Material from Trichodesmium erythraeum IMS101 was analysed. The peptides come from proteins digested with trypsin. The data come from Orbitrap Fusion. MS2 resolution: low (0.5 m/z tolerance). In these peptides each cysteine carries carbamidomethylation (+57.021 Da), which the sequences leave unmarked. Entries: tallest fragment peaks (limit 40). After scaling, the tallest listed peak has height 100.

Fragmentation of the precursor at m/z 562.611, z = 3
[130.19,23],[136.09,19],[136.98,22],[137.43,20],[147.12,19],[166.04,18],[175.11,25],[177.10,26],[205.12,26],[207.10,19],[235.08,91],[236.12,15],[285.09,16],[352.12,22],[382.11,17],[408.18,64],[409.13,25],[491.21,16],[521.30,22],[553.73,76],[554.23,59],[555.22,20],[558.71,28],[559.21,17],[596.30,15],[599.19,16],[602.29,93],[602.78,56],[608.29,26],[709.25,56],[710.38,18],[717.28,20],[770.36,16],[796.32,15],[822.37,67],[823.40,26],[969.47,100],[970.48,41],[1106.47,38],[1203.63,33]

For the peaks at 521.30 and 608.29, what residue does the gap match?
The residue matching the gap of 86.99 is serine (S), residue mass 87.03.

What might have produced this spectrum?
{"FGFMPHFLTSICTK": 0.99}

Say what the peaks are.
147.12: y1
408.18: y3
521.30: y4
608.29: y5
709.25: y6
822.37: y7
969.47: y8
1106.47: y9
553.73: y9^2
1203.63: y10
602.29: y10^2
205.12: b2
352.12: b3
717.28: b6
177.10: a2
770.36: b13^2 or y13^2
409.13: y3 isotope
710.38: y6 isotope
823.40: y7 isotope
970.48: y8 isotope

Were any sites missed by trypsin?
The peptide contains none.

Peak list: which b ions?
b2, b3 and b6.

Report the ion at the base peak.
The peak at m/z 969.47 belongs to y8, i.e. the last 8 residues (FLTSICTK), charge 1+.